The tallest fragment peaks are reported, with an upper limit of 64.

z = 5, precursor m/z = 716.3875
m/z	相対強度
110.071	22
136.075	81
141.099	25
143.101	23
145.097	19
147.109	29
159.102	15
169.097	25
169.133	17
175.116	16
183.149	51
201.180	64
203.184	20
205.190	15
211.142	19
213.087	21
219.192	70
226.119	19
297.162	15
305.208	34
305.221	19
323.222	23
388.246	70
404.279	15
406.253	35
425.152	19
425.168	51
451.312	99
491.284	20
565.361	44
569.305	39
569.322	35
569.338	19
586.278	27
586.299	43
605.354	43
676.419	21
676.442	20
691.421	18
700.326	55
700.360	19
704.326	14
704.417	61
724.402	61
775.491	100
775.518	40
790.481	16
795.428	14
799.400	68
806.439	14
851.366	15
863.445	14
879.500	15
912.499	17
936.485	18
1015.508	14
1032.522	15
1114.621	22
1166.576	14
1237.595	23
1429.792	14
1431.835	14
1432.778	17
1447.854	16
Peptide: (itraq8)-TYPEGYK(itraq8)PPDDPISEYQTIPLNK(itraq8) (very likely)
Precursor mass error: -3.0 ppm | Intensity explained: 33% | Backbone bonds with an ion: 9 of 22 | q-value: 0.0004 | Neutral mass: 3576.901 Da
Fragment matches:
775.491	y4
451.312	y1
136.075	immonium Y
388.246	y4(2+)
724.402	b7(2+)
425.168	int PPDD
565.361	y2
406.253	b1
569.322	b2
936.485	b11(2+)
1015.508	b6
795.428	b4
1429.792	b7-H2O

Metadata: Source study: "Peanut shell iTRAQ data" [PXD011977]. Species sampled: Arachis hypogaea. Sample details: run type: fraction series; material: shell; extract: high-pH reversed-phase peptide fraction; itraq channels: mixed treatment conditions. The digesting enzyme was trypsin. The spectra were recorded on TripleTOF 5600.